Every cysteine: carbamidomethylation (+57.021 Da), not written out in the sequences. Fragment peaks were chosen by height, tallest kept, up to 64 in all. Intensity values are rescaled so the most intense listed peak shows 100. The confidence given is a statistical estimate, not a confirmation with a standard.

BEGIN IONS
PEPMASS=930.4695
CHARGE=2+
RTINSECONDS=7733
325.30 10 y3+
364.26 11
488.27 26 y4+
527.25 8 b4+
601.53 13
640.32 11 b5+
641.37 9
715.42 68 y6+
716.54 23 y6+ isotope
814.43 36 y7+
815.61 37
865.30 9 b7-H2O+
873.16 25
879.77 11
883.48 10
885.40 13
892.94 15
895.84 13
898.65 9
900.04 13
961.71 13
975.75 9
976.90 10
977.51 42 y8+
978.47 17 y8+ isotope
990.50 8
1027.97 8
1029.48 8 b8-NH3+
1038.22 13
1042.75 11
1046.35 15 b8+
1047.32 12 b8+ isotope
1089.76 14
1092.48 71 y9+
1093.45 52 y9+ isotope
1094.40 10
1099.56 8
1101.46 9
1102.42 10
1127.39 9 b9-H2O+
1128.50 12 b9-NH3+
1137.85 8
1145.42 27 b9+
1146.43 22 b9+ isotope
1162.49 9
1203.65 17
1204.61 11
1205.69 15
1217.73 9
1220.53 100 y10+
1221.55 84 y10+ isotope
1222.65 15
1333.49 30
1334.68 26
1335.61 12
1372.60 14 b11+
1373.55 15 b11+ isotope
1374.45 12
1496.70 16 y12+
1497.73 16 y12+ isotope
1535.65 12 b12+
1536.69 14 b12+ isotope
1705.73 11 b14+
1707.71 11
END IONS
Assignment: SFEYIQDYVNIYGLK(+8)
Estimated probability: 0.99
Modified residues: a heavy SILAC label on K15 | Molecular formula: C82[13C]6H126N16[15N]2O26 | Calculated monoisotopic mass: 1858.9233 Da | Share of listed intensity explained: 61% | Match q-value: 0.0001 | Residues the ladder does not order: S1-E3, N10-I11, G13-L14

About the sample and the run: Source species: Homo sapiens. The sample: strain: RPE-1; material: cell lysate; extract: GFP nanotrap immunoprecipitation; silac channels: GFP (light), GFP-SNX3 (medium), GFP-SNX12 (heavy). For digestion, trypsin was used. For these measurements the instrument was LTQ Orbitrap Velos and fragmentation was done by CID. Fragment masses are of low resolution, good to about 0.5 m/z.